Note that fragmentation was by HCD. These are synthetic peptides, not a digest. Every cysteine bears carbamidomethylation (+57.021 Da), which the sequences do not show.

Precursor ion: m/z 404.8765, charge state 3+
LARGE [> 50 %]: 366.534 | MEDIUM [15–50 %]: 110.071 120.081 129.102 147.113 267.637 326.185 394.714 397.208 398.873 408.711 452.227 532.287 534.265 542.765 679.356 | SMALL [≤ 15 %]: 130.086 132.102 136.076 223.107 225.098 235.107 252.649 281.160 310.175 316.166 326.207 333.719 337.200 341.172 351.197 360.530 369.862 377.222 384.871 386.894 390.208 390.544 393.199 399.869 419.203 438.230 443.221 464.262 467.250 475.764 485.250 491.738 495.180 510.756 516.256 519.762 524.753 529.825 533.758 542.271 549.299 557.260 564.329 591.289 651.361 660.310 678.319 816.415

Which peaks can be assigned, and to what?
y1 (147.113) | y2 (310.175) | y3 (397.208) | y4 (534.265) | y4^2+ (267.637) | y5^2+ (341.172) | y7^2+ (475.764) | y8^2+ (549.299) | y8^3+ (366.534) | b3 (419.203) | b4 (532.287) | b5 (679.356) | b6 (816.415) | b6^2+ (408.711) | b7^2+ (452.227) | b8^2+ (533.758) | y1-18 (129.102) | y1-17 (130.086) | y4-18 (516.256) | y7-17^2+ (467.250) | b7-18^2+ (443.221) | b8-18^2+ (524.753) | a2 (235.107) | a5 (651.361) | parent-18^3+ (398.873) | HS internal (225.098) | LFHS internal (485.250) | FRLF internal (564.329) | imm H (110.071) | imm F (120.081) | imm Y (136.076)

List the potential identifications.
DFRLFHSYK [0.99]